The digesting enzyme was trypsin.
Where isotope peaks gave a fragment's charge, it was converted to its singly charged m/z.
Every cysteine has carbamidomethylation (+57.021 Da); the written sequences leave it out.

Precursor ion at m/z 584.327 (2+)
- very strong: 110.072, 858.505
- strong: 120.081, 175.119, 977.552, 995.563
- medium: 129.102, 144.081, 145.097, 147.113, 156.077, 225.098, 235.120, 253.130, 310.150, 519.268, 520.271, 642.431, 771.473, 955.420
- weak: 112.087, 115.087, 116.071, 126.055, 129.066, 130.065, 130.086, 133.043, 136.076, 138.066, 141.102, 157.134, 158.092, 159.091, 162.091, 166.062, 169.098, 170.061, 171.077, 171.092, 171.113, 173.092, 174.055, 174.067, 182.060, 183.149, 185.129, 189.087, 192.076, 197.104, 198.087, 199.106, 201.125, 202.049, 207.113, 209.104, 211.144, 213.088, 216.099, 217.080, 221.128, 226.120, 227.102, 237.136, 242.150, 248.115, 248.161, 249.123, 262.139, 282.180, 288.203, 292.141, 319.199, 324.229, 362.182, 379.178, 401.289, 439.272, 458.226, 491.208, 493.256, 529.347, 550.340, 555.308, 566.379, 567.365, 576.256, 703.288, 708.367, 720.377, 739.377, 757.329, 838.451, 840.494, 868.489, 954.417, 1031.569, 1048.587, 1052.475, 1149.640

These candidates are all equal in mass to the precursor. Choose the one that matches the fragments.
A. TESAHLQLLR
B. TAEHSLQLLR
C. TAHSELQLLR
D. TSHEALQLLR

C

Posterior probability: 0.99
Interpreted peaks: 175.119 y1 +R, 288.203 y2 +L, 401.289 y3 +L, 529.347 y4 +Q, 642.431 y5 +L, 771.473 y6 +E, 858.505 y7 +S, 995.563 y8 +H, 173.092 b2 +TA, 310.150 b3 +H, 158.092 y1-NH3, 840.494 y7-H2O, 977.552 y8-H2O, 1048.587 y9-H2O, 292.141 b3-H2O, 145.097 a2, 189.087 internal SE-CO, 197.104 internal HS-CO, 209.104 internal AH, 217.080 internal SE, 225.098 internal HS, 242.150 internal LQ, 458.226 internal SELQ, 110.072 imm. H, 112.087 imm. R-NH3